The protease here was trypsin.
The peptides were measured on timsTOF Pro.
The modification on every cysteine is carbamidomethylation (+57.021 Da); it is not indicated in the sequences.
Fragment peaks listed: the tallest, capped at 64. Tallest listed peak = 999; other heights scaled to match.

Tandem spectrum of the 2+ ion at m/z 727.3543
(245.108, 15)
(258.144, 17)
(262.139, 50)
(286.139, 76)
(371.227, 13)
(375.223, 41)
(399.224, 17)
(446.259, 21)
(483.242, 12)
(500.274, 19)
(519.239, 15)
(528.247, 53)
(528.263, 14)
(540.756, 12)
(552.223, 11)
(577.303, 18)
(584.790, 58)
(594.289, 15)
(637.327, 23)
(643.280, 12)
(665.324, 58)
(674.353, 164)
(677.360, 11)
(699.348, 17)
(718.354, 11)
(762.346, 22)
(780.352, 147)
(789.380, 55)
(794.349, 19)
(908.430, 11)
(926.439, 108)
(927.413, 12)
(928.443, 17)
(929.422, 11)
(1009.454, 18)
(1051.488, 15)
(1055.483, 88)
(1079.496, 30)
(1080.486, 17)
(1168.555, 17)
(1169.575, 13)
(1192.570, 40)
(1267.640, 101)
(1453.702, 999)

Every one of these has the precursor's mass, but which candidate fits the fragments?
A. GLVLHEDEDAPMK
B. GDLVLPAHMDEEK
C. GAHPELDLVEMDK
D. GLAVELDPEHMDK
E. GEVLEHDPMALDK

E, namely GEVLEHDPMALDK.

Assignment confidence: 99%
Ion assignments:
  258.144 a3
  262.139 y2
  286.139 b3
  371.227 a4
  375.223 y3
  399.224 b4
  446.259 y4
  500.274 a5
  519.239 y9-H2O^2
  528.247 y9^2
  528.263 b5
  577.303 y5
  584.790 y10^2
  637.327 a6
  665.324 b6
  674.353 y6
  718.354 parent-H2O^2
  762.346 b7-H2O
  780.352 b7
  789.380 y7
  908.430 y8-H2O
  926.439 y8
  1051.488 a10
  1055.483 y9
  1079.496 b10
  1168.555 y10
  1192.570 b11
  1267.640 y11
  1453.702 parent